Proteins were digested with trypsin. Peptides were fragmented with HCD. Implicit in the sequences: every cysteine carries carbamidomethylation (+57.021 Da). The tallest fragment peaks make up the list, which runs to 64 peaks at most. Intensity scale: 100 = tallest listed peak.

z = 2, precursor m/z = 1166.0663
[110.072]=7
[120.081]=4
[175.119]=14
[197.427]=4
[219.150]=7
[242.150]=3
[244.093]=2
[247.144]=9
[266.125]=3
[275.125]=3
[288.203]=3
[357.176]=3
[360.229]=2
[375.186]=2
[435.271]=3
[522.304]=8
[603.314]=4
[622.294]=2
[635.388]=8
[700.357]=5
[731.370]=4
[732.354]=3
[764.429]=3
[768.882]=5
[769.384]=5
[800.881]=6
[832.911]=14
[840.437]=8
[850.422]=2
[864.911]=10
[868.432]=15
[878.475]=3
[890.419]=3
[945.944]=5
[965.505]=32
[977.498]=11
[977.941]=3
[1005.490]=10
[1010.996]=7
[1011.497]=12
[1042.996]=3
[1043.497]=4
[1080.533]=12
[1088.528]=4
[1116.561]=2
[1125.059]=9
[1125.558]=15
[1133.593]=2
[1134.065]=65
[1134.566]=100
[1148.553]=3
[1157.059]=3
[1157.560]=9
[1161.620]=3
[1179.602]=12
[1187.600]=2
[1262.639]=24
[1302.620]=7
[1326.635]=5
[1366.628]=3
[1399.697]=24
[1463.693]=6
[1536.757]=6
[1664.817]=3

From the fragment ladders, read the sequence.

Precursor record: m/z 1166.0663 | charge 2+ | neutral mass 2330.118 Da.

y ions in order from the C-terminus, measured from water plus a proton (19.018):
y1 175.119: +156.101 = R
y2 288.203: +113.084 = L/I
y3 435.271: +147.068 = F
y4 522.304: +87.033 = S
y5 635.388: +113.084 = L/I
y6 764.429: +129.041 = E
y7 878.475: +114.046 = N
y8 965.505: +87.030 = S
y9 1080.533: +115.028 = D
y10 1179.602: +99.069 = V
y11 1326.635: +147.033 = M(+15.99)
y12 1463.693: +137.058 = H
From the end of the y ladder to the whole peptide (MH+): 867.43 = a gap that this step does not resolve

Start at 1.007 (a proton) and follow the b series from the N-terminus:
b2 247.144: +246.137 = a gap, perhaps F + V
b3 360.229: +113.085 = L/I
b5 603.314: +243.085 = a gap, perhaps D + Q, or E + N, or G + W
b(n) 731.370: +128.056 = a gap, perhaps Q, or A + G
b(n) 868.432: +137.062 = H
b(n) 1005.490: +137.058 = H
b(n) 1366.628: +361.138 = a gap that this step does not resolve

Putting the steps together: {246.137}L{243.085}{128.056}HHM(+15.99)VDSNELSFLR. This is not a full sequence. L is written for L/I.

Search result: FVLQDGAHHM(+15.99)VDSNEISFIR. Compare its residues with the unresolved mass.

The gap of 246.137 is FV, calculated 246.137.
The gap of 243.085 is QD, calculated 243.086.
The gap of 128.056 is GA, calculated 128.059.
The peptide's calculated mass is 2330.111 Da.

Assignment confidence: high
Fragment matches: [(110.072, "immonium H"), (120.081, "immonium F"), (175.119, "y1"), (219.150, "a2"), (244.093, "int DGA"), (247.144, "b2"), (266.125, "int GAH"), (288.203, "y2"), (357.176, "int LQD"), (360.229, "b3"), (435.271, "y3"), (522.304, "y4"), (603.314, "b5"), (635.388, "y5"), (700.357, "y12-CH4SO++"), (731.370, "b7"), (732.354, "y12++"), (764.429, "y6"), (768.882, "y13-CH4SO++"), (769.384, "y13-CH4SO++ M+1"), (800.881, "y13++"), (832.911, "y15-CH4SO++"), (840.437, "a8"), (850.422, "b8-H2O"), (864.911, "y15++"), (868.432, "b8"), (878.475, "y7"), (965.505, "y8"), (977.498, "a9"), (977.941, "y17-NH3++"), (1005.490, "b9"), (1010.996, "y18-CH4SO++"), (1011.497, "y18-CH4SO++ M+1"), (1042.996, "y18++"), (1043.497, "y18++ M+1"), (1080.533, "y9"), (1088.528, "b10-CH4SO"), (1134.065, "prec-CH4SO++"), (1134.566, "prec-CH4SO++ M+1"), (1157.059, "prec-H2O++"), (1157.560, "prec-NH3++"), (1179.602, "y10"), (1187.600, "b11-CH4SO"), (1262.639, "y11-CH4SO"), (1302.620, "b12-CH4SO"), (1326.635, "y11"), (1366.628, "b12"), (1399.697, "y12-CH4SO"), (1463.693, "y12"), (1536.757, "y13-CH4SO"), (1664.817, "y15-CH4SO")]